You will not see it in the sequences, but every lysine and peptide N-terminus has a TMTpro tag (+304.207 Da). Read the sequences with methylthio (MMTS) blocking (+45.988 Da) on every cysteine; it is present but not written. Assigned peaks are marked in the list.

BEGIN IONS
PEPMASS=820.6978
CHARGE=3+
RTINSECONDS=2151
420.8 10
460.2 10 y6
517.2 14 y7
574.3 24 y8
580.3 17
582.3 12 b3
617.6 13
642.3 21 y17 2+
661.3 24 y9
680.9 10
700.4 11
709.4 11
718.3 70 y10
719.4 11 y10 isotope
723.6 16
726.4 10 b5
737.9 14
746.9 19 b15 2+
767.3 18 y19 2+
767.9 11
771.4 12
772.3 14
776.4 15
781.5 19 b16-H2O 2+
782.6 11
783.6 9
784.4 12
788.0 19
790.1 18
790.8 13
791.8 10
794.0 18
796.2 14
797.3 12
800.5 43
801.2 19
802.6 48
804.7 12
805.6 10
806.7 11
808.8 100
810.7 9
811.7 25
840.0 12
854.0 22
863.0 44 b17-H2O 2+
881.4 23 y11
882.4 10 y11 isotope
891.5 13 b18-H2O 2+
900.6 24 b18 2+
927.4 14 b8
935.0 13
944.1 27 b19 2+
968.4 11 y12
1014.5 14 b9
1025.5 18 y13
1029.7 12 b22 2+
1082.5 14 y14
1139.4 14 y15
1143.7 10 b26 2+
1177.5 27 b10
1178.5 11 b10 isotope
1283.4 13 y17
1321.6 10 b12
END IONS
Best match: GGYGSGGSSYGSGGGSYGSGGGGGGGR
Chance of being right: 0.99
Precursor error: +2.3 ppm; Matched intensity: 48%; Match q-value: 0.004; From protein: Keratin, type II cytoskeletal 1 (KRT1, P04264); Termini: one end was not made by the enzyme

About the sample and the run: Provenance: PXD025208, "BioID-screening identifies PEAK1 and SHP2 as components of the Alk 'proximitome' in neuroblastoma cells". Source organism: Homo sapiens. Conditions of this sample: strain: neuroblastoma cell line expressing inducible ALK-BirA*; material: cells; extract: streptavidin pull-down of biotinylated proteins. The digest was prepared with trypsin. Acquisition details: instrument Orbitrap Fusion Lumos, fragmentation CID. Fragment masses are of low resolution, good to about 0.5 m/z.